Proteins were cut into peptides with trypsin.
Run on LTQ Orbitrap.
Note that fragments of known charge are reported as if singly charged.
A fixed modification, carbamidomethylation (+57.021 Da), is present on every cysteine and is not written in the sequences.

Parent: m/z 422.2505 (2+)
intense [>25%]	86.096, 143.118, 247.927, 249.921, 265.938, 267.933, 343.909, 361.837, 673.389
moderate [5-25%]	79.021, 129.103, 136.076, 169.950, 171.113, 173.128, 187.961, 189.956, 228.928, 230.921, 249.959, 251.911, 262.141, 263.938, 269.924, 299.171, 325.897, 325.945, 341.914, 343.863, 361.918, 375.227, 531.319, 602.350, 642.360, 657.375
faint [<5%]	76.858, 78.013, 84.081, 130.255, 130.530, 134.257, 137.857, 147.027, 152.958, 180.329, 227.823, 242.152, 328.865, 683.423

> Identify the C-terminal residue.
K, lysine.

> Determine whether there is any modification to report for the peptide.
No, none.

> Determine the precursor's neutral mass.
Multiplying (m/z − 1.00728) by 2 gives a neutral mass of 842.486 Da.

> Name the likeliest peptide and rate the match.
{"GIAAGVIDK": "very high"}

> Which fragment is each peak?
262.141 y2; 375.227 y3; 531.319 y5; 602.350 y6; 673.389 y7; 171.113 b2; 242.152 b3; 129.103 y1-H2O; 143.118 a2; 299.171 int. AAGV; 84.081 K-NH3 immonium; 86.096 L/I immonium

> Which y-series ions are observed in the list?
y2, y3, y5, y6 and y7.

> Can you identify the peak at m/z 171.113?
The ion b2 gives the peak at m/z 171.113; it corresponds to the first 2 residues (GI), charge 1+.